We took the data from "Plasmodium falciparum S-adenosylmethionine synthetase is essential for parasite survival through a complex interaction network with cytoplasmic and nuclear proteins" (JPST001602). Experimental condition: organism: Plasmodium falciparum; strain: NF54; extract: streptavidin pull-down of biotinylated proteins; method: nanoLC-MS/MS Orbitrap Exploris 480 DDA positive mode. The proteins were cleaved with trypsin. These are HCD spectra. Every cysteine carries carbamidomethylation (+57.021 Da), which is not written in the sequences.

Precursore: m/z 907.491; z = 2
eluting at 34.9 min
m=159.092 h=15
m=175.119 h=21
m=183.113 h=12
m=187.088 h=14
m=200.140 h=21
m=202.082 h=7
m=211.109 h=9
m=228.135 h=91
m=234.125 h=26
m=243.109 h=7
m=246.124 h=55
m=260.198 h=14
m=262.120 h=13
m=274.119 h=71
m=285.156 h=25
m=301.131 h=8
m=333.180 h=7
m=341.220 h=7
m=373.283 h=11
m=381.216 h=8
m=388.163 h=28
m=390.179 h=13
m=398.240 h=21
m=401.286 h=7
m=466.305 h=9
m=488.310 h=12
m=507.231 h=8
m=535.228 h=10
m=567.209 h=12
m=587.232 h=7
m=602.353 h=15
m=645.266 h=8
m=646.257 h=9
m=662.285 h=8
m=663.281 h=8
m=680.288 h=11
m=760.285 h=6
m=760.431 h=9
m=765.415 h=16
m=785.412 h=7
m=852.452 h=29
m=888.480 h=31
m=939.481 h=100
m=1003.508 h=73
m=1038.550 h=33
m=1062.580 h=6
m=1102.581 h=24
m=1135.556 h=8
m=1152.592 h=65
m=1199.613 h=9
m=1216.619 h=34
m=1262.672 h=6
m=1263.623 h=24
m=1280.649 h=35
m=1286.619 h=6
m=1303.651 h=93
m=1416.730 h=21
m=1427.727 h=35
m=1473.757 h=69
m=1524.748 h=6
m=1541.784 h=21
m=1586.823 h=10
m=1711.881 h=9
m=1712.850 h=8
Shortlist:
- INIGLSNVDQTEELIR (prob. 0.99)
Modified residues: none | Elemental formula: C77H132N22O28 | Calculated monoisotopic mass: 1812.9581 Da | Bond coverage: 10 of 15 | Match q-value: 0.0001 | Observed mass: 1812.967 Da
Annotation:
m=159.092 h=15 "n/a"
m=175.119 h=21 "y1"
m=183.113 h=12 "n/a"
m=187.088 h=14 "n/a"
m=200.140 h=21 "a2"
m=202.082 h=7 "int SN"
m=211.109 h=9 "b2-NH3"
m=228.135 h=91 "b2"
m=234.125 h=26 "n/a"
m=243.109 h=7 "n/a"
m=246.124 h=55 "n/a"
m=260.198 h=14 "n/a"
m=262.120 h=13 "n/a"
m=274.119 h=71 "n/a"
m=285.156 h=25 "int NIG"
m=301.131 h=8 "n/a"
m=333.180 h=7 "n/a"
m=341.220 h=7 "b3"
m=373.283 h=11 "n/a"
m=381.216 h=8 "b4-NH3"
m=388.163 h=28 "n/a"
m=390.179 h=13 "n/a"
m=398.240 h=21 "b4"
m=401.286 h=7 "y3"
m=466.305 h=9 "n/a"
m=488.310 h=12 "n/a"
m=507.231 h=8 "n/a"
m=535.228 h=10 "n/a"
m=567.209 h=12 "n/a"
m=587.232 h=7 "n/a"
m=602.353 h=15 "n/a"
m=645.266 h=8 "n/a"
m=646.257 h=9 "n/a"
m=662.285 h=8 "n/a"
m=663.281 h=8 "n/a"
m=680.288 h=11 "n/a"
m=760.285 h=6 "n/a"
m=760.431 h=9 "n/a"
m=765.415 h=16 "n/a"
m=785.412 h=7 "y14-NH3 2+"
m=852.452 h=29 "n/a"
m=888.480 h=31 "y7"
m=939.481 h=100 "n/a"
m=1003.508 h=73 "y8"
m=1038.550 h=33 "n/a"
m=1062.580 h=6 "n/a"
m=1102.581 h=24 "y9"
m=1135.556 h=8 "n/a"
m=1152.592 h=65 "n/a"
m=1199.613 h=9 "n/a"
m=1216.619 h=34 "y10"
m=1262.672 h=6 "n/a"
m=1263.623 h=24 "n/a"
m=1280.649 h=35 "n/a"
m=1286.619 h=6 "y11-NH3"
m=1303.651 h=93 "y11"
m=1416.730 h=21 "y12"
m=1427.727 h=35 "n/a"
m=1473.757 h=69 "y13"
m=1524.748 h=6 "n/a"
m=1541.784 h=21 "n/a"
m=1586.823 h=10 "n/a"
m=1711.881 h=9 "n/a"
m=1712.850 h=8 "n/a"